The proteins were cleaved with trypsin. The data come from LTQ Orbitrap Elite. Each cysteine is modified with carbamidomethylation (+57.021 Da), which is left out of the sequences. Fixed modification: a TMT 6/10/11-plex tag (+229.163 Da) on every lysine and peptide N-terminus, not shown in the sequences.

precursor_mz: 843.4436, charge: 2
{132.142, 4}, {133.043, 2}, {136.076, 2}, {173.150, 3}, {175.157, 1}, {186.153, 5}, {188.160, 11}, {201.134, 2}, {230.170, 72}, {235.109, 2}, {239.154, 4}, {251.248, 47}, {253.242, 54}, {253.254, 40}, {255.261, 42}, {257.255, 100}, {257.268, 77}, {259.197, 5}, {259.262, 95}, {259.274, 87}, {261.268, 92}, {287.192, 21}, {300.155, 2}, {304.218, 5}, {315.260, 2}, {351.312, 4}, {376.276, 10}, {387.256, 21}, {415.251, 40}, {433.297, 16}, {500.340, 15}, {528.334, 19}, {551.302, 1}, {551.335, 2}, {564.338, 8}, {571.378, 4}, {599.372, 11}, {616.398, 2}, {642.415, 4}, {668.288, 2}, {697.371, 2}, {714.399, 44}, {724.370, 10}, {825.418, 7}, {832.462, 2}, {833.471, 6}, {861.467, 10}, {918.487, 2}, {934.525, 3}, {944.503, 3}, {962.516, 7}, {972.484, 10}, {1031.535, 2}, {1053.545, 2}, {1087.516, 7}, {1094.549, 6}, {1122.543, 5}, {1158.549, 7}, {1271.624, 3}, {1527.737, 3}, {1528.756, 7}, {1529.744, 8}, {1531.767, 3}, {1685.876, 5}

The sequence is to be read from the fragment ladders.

The precursor m/z of 843.4436 at charge 2+ translates to a neutral mass of 1684.873 Da.

y series read C-terminus first; origin at water plus a proton (19.018):
y1 376.276: +357.258 = K(+229.16)
y2 433.297: +57.021 = G
y3 564.338: +131.041 = M
y4 724.370: +160.032 = C(+57.02)
y5 825.418: +101.048 = T
y6 972.484: +147.066 = F
y7 1087.516: +115.032 = D
y8 1158.549: +71.033 = A
y9 1271.624: +113.075 = L/I
End of the y ladder to MH+: 414.26 = a gap that may be A + N, or G + Q, after taking off the terminal +229.16 (this step gives no order)

b ladder, read from the N-terminal end, beginning with a proton (1.007):
b1 287.192: +286.185 = G with the terminal +229.16
b2 415.251: +128.059 = Q
b3 528.334: +113.083 = L/I
b4 599.372: +71.038 = A
b5 714.399: +115.027 = D
b6 861.467: +147.068 = F
b7 962.516: +101.049 = T
b8 1122.543: +160.027 = C(+57.02)
End of the b ladder to MH+ - H2O: 545.33 = a gap of unknown composition

The matching peptide is GQLADFTCMGK; 1684.868 Da is its calculated mass. The ladders do not distinguish L from I.

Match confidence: 0.99
Fragment annotation: imm C(cam) (133.043) | whole tag (230.170) | a1 (259.197) | b1 (287.192) | internal LAD (300.155) | y1 (376.276) | a2 (387.256) | b2 (415.251) | y2 (433.297) | a3 (500.340) | b3 (528.334) | y3 (564.338) | a4 (571.378) | b4 (599.372) | b5-NH3 (697.371) | b5 (714.399) | y4 (724.370) | y5 (825.418) | a6 (833.471) | b6 (861.467) | a7 (934.525) | b7-H2O (944.503) | b7 (962.516) | y6 (972.484) | y7 (1087.516) | a8 (1094.549) | b8 (1122.543) | y8 (1158.549) | y9 (1271.624) | parent (1685.876)